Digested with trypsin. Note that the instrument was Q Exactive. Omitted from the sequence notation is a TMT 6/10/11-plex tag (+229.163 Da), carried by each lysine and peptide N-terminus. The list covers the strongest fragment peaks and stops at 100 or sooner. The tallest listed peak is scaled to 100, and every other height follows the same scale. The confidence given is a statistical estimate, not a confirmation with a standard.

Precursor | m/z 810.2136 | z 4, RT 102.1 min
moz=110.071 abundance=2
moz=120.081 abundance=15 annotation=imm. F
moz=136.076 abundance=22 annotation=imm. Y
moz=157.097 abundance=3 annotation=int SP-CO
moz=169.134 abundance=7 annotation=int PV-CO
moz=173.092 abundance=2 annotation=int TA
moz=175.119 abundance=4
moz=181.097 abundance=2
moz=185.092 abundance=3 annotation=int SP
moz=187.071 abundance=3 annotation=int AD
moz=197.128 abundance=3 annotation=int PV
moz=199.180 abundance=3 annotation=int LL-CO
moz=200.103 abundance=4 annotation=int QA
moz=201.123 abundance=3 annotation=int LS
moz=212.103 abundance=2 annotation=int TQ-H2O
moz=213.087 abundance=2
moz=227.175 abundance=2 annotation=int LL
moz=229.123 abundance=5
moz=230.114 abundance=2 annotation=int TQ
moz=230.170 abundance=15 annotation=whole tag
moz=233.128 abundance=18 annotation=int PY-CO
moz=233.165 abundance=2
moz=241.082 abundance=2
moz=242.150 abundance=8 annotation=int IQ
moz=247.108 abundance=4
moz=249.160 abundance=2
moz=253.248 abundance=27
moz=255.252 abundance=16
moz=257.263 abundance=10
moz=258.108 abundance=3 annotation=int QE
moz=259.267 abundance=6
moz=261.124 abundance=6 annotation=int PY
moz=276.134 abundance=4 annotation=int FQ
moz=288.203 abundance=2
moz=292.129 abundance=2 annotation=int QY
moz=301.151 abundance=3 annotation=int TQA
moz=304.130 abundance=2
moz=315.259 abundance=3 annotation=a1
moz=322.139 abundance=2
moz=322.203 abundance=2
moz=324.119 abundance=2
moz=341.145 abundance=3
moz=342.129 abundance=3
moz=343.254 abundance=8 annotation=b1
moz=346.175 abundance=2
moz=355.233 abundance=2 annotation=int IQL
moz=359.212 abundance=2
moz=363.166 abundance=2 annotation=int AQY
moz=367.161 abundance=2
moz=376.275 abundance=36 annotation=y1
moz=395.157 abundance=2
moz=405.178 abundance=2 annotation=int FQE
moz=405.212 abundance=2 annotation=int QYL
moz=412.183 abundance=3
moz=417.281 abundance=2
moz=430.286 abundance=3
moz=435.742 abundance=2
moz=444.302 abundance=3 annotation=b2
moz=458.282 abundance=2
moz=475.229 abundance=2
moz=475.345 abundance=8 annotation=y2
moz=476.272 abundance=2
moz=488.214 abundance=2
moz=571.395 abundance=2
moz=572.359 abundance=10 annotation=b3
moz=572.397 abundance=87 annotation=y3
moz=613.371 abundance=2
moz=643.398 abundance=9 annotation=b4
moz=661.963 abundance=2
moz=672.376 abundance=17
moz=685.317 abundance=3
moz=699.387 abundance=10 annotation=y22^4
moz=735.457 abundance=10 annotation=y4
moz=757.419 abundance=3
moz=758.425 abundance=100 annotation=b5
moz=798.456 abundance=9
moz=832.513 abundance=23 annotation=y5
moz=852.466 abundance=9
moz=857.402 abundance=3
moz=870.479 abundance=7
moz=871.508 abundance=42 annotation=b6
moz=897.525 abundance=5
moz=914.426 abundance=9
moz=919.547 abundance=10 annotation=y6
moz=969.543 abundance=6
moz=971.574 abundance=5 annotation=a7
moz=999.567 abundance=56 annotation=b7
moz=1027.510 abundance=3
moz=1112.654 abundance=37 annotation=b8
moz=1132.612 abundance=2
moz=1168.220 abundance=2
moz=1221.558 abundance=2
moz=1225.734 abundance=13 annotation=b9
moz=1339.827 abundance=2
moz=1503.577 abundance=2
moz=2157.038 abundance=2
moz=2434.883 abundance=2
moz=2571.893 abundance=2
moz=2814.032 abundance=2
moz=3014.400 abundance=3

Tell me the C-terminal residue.
It is lysine (K).

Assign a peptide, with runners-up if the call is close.
  ITQADIQLLLFQETAQYLSPYPVK: 99%